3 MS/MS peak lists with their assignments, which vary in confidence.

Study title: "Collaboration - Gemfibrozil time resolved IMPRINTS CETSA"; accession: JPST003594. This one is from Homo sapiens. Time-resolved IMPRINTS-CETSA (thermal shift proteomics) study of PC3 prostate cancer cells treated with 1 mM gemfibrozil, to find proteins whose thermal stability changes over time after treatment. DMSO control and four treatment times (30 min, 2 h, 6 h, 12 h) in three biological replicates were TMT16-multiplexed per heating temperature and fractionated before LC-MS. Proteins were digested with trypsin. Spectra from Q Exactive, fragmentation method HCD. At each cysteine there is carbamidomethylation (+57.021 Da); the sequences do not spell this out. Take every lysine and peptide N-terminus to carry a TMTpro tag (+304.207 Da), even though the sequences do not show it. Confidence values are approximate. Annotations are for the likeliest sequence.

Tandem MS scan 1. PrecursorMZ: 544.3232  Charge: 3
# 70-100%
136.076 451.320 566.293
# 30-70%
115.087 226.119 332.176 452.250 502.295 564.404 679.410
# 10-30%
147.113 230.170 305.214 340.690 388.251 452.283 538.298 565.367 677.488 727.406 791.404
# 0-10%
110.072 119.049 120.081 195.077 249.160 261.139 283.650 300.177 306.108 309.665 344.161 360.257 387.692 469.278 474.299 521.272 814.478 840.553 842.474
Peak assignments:
  136.076 immonium Y
  226.119 internal PQ
  305.214 intact tag
  451.320 y1
  452.250 b1
  502.295 b2-64
  538.298 a2
  564.404 y2
  566.293 b2
  677.488 y3
  727.406 b4-64
  791.404 b4
  840.553 y4
Hits:
* M(ox)NPQYLIK (near certain, 99%)
Formula: C62[13C]14H125N13[15N]4O19S | Source protein: Calpain-2 catalytic subunit (CAPN2, P17655) | Residues: 383-390

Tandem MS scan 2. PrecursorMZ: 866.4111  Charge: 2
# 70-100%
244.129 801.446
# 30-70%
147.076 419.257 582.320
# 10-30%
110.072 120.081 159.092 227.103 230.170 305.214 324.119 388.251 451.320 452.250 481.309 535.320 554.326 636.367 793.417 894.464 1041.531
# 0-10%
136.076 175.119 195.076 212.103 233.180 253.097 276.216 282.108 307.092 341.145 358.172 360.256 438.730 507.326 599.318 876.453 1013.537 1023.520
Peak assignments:
  120.081 immonium F
  136.076 immonium Y
  147.076 y1
  159.092 immonium W
  212.103 internal PN
  227.103 y2-17
  244.129 y2
  305.214 intact tag
  341.145 y3-17
  358.172 y3
  419.257 b1
  554.326 a2
  582.320 b2
  793.417 b4
  876.453 b5-18
  894.464 b5
  1013.537 a6
  1023.520 b6-18
  1041.531 b6
Hits:
* NYPNTFWM(ox)NPQ (likely, 80%)
* NYPNTFW(ox)MNPQ (long shot, 20%)
Same sequence; the site is what is uncertain.
Source protein: Calpain-2 catalytic subunit (CAPN2, P17655) | Residues: 376-386

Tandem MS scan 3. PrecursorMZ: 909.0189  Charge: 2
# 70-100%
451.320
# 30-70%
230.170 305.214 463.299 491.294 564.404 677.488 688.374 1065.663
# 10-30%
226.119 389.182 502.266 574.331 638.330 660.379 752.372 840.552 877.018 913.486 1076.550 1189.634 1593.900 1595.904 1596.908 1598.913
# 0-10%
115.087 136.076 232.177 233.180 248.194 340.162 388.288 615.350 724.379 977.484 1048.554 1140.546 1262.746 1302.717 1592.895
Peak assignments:
  136.076 immonium Y
  226.119 internal PQ
  305.214 intact tag
  340.162 internal NPQ
  389.182 internal PQY
  451.320 y1
  463.299 a1
  491.294 b1
  502.266 internal PQYL
  564.404 y2
  574.331 b2-64
  615.350 internal PQYLI
  638.330 b2
  677.488 y3
  688.374 b3-64
  724.379 a3
  752.372 b3
  840.552 y4
  877.018 precursor-64^2+
  913.486 b5-64
  977.484 b5
  1065.663 y6
  1076.550 b6-64
  1140.546 b6
  1189.634 b7-64
  1262.746 y8-64
  1302.717 b8-64
Hits:
* WM(ox)NPQYLIK (near certain, 99%)
Formula: C73[13C]14H135N15[15N]4O20S | Source protein: Calpain-2 catalytic subunit (CAPN2, P17655) | Residues: 382-390